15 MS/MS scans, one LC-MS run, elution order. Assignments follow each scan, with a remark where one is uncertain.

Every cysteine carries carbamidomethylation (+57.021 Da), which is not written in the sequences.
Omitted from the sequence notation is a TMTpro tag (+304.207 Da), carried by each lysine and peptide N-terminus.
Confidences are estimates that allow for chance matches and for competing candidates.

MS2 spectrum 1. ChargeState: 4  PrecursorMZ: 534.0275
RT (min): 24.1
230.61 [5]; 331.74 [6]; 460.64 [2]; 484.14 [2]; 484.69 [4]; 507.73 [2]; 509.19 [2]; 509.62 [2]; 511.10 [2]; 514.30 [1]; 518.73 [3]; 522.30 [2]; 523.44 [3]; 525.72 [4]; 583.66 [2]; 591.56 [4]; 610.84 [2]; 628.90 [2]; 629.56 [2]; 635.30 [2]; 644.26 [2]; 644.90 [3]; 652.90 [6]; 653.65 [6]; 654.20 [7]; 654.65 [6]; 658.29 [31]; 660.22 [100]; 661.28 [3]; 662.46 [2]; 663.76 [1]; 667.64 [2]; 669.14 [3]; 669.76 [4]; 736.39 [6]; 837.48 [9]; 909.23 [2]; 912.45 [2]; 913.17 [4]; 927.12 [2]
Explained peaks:
230.61: y3++
331.74: y5++
583.66: y9++
736.39: b7++
837.48: b9++
Candidate: TKETNCESDRER [moderate, 70%]; or another sequence or form [very low, 30%]

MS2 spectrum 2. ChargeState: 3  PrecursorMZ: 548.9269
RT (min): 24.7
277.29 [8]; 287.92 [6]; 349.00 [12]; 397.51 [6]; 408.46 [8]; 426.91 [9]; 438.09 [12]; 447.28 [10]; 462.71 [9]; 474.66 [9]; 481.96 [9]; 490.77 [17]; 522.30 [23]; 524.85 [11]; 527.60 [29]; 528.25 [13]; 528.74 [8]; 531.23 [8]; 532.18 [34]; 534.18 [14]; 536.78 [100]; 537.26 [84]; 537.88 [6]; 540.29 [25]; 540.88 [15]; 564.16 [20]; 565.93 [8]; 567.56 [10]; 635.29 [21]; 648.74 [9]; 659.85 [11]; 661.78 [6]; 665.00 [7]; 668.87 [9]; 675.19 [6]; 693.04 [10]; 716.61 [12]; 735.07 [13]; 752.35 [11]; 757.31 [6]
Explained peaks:
349.00: y3
490.77: b7++
531.23: b2-H2O
532.18: b8-H2O++
564.16: y5
648.74: b10++
665.00: y6
752.35: y7
Candidate: EDDASASTSQSSR [high, 85%]; or another sequence or form [very low, 15%]
Share of listed intensity explained: 19%; Bonds covered: 4 of 12; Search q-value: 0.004

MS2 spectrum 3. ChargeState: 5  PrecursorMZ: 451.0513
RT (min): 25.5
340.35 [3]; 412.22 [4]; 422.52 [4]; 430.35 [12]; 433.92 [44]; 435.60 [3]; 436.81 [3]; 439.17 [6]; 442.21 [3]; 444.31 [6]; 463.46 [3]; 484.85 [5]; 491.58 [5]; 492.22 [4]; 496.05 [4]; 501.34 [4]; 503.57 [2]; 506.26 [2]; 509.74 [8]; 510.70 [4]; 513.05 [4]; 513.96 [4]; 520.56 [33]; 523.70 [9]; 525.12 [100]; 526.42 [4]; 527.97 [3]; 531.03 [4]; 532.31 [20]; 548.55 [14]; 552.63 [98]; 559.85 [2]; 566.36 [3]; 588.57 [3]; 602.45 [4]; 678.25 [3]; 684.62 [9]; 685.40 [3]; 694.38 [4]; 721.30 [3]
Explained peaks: nothing assigned
Candidate: not identified

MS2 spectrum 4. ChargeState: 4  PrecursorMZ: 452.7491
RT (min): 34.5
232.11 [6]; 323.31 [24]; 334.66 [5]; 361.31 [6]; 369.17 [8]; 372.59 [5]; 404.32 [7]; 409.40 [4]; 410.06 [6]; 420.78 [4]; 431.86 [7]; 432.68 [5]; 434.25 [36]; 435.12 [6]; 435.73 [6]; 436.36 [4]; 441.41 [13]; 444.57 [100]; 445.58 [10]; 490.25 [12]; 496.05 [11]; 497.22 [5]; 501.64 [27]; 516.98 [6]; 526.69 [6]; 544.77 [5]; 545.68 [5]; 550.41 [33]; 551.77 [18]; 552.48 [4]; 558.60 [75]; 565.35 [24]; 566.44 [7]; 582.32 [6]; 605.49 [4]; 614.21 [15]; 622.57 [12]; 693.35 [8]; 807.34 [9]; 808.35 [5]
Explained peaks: nothing assigned
Candidate: no confident match

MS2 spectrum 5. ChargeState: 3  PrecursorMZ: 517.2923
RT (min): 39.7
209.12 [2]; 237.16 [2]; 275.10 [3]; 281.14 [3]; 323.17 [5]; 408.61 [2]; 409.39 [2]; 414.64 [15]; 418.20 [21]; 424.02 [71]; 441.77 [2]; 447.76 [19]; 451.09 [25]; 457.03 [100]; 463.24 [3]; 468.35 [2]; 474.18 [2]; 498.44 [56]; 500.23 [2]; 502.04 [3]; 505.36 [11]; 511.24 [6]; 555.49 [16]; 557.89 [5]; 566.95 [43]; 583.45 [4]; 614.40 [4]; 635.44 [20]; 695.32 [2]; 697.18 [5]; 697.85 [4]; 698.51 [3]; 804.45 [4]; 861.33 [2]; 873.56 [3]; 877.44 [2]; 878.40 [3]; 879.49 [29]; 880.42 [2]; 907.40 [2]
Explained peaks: nothing assigned
Candidate: unknown

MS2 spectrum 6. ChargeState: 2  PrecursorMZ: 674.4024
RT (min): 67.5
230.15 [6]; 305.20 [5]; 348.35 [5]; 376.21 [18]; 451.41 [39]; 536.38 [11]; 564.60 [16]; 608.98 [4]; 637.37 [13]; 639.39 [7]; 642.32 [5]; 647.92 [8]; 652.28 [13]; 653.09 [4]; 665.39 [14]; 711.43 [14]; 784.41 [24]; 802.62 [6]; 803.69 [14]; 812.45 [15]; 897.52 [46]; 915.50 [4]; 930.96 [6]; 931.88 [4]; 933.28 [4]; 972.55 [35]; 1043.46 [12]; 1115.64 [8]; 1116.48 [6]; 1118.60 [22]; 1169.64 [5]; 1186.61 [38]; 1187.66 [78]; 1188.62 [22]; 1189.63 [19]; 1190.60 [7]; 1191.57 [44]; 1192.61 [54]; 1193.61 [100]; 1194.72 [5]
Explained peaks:
348.35: a1
376.21: b1
451.41: y1
536.38: a3
564.60: b3
637.37: y3
665.39: p-H2O++
711.43: b4
784.41: y4
897.52: b6
915.50: y5
972.55: y6
Candidate: AGMFVSK [moderate, 70%]; or another sequence or form [very low, 30%]

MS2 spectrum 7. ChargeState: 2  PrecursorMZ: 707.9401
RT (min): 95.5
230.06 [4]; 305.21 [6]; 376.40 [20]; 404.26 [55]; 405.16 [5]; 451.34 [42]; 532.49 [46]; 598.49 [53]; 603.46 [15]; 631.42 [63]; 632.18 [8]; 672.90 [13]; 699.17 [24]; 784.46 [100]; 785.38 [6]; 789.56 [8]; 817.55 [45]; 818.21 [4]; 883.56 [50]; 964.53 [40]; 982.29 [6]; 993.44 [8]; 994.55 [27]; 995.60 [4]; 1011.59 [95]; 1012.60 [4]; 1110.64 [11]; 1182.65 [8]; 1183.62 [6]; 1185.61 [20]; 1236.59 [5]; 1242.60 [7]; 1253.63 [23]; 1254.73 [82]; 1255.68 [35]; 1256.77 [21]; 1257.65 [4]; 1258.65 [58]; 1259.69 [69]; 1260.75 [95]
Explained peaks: nothing assigned
Candidate: no peptide assigned

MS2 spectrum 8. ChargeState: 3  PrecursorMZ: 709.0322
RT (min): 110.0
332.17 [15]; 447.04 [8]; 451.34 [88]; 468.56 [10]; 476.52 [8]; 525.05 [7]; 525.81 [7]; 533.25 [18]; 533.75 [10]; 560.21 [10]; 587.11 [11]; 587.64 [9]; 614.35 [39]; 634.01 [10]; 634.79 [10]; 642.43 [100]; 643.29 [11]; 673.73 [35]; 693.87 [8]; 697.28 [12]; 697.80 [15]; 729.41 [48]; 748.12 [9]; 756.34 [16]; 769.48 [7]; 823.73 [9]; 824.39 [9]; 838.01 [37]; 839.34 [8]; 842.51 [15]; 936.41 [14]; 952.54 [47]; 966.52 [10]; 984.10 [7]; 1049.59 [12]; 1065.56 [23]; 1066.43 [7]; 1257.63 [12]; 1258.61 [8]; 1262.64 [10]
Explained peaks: nothing assigned
Candidate: unidentified

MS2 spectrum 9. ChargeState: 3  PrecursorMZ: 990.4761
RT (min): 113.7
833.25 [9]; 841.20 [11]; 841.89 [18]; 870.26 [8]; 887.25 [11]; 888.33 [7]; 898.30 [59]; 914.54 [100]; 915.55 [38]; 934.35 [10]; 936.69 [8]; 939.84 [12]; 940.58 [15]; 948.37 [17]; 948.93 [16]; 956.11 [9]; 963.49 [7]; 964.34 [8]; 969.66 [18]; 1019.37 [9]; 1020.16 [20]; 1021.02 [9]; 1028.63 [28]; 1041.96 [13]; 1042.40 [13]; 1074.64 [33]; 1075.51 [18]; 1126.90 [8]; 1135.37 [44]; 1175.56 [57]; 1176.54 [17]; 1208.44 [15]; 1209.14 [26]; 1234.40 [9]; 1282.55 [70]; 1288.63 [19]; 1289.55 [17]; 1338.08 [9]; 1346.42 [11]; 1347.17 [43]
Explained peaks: nothing assigned
Candidate: unassigned

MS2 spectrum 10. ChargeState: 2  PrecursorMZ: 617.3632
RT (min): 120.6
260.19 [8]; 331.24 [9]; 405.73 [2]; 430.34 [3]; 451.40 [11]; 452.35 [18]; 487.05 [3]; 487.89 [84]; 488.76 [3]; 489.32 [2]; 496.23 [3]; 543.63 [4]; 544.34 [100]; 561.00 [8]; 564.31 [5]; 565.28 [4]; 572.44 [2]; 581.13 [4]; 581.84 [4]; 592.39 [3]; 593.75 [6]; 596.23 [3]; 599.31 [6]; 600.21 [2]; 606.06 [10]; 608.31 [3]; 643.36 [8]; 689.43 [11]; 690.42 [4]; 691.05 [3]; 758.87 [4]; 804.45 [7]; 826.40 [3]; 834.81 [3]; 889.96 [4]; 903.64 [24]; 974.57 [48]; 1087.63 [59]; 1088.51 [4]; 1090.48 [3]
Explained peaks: nothing assigned
Candidate: unidentified

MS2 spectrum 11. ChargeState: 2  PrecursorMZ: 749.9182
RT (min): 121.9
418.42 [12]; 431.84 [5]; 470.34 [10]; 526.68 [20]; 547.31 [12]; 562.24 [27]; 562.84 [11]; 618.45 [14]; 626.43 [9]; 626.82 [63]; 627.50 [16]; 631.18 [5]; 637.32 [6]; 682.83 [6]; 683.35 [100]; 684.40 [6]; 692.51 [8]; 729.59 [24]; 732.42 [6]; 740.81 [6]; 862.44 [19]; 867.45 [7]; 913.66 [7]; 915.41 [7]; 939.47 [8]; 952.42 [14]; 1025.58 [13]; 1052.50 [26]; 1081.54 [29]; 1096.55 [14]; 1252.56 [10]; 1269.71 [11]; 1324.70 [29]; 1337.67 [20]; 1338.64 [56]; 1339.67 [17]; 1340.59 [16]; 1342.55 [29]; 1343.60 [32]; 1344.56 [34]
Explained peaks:
418.42: b1
547.31: b2
618.45: b3
637.32: y5
740.81: p-H2O++
862.44: b5
952.42: y8
1025.58: b6
1081.54: y9
1096.55: b7
1324.70: b9
Candidate: LEAMLYALDR [high, 95%]
Share of listed intensity explained: 22%; Bonds covered: 7 of 9; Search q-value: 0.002

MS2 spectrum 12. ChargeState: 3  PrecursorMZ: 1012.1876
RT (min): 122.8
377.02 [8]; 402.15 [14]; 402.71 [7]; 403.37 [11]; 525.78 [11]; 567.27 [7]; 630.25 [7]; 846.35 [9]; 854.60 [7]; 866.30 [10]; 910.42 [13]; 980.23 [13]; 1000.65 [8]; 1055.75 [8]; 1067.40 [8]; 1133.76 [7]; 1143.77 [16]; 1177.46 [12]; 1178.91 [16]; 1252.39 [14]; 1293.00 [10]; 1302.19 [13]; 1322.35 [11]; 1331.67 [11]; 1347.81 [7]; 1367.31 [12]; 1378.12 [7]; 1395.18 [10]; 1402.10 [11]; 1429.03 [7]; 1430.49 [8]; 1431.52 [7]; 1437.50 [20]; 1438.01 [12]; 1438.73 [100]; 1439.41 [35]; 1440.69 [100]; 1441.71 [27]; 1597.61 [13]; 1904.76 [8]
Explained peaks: nothing assigned
Candidate: none found

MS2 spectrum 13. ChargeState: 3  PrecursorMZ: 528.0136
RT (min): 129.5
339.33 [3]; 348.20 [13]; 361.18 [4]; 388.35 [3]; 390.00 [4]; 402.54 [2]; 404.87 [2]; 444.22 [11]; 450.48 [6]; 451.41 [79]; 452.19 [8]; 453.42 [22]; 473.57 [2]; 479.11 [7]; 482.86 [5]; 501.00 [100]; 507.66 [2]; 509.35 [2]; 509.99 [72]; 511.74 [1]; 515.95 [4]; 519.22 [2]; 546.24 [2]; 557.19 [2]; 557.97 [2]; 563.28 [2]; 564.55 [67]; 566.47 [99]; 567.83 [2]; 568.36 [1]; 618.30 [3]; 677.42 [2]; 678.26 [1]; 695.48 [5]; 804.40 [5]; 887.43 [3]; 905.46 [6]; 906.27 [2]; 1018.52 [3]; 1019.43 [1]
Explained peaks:
339.33: y3++
444.22: b5-H2O++
451.41: y1
453.42: b5++
482.86: y5++
501.00: b6-H2O++
509.99: b6++
546.24: y2-H2O
564.55: y2
566.47: b7++
618.30: b3
677.42: y3
678.26: y3 M+1
804.40: b4
887.43: b5-H2O
905.46: b5
906.27: b5 M+1
1018.52: b6
1019.43: b6 M+1
Candidate: SLIWTLLK [high, 90%]
Share of listed intensity explained: 86%; Bonds covered: 5 of 7; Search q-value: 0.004

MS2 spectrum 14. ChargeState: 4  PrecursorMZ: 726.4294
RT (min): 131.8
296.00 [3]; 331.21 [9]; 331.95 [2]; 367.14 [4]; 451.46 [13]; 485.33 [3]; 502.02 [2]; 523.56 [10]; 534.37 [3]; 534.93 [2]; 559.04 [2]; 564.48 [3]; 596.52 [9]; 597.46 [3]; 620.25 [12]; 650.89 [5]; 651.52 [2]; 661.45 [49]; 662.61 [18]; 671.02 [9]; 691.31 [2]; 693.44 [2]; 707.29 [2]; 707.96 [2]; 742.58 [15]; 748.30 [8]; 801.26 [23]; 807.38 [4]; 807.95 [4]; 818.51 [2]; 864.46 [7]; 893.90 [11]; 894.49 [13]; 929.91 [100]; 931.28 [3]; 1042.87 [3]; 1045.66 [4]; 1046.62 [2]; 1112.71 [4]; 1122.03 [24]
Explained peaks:
331.21: y3++
451.46: y1
523.56: y7++
564.48: y2
661.45: y3
662.61: y3 M+1
671.02: b6++
801.26: b8++
894.49: b9++
929.91: b10++
1042.87: b12++
1045.66: y7
1046.62: y7 M+1
1112.71: b14-H2O++
1122.03: b14++
Candidate: KEDLVFIFWAPESAPLK [very high, 98%]
Share of listed intensity explained: 71%; Bonds covered: 8 of 16; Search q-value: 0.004

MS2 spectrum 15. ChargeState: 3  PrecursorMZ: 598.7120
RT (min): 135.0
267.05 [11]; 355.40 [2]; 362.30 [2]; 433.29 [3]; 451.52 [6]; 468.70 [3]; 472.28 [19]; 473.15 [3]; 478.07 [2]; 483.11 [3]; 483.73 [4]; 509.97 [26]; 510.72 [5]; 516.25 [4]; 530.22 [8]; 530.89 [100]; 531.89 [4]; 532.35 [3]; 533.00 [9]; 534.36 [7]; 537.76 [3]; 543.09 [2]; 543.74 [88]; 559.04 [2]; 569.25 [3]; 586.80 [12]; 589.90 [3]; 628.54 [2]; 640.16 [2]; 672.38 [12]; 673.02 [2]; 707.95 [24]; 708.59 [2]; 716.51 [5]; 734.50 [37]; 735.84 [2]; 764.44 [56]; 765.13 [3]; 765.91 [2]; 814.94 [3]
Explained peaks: nothing assigned
Candidate: no confident match

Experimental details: The sample was taken from Mus musculus. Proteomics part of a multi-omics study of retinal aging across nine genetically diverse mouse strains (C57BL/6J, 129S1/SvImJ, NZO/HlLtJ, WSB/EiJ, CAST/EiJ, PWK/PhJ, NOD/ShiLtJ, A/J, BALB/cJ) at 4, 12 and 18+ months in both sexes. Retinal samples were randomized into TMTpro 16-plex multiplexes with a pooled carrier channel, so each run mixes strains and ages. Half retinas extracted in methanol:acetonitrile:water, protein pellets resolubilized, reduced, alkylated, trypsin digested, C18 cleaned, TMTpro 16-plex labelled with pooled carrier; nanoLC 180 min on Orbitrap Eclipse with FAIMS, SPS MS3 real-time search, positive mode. Sample details: material: retina; mixed conditions: nine mouse strains at 4, 12 and 18 months, both sexes, plus pooled carrier channel. Protein cleavage by trypsin. Fragment spectra were generated by CID and measured on Orbitrap Eclipse. Expect fragment mass errors of up to 0.5 m/z.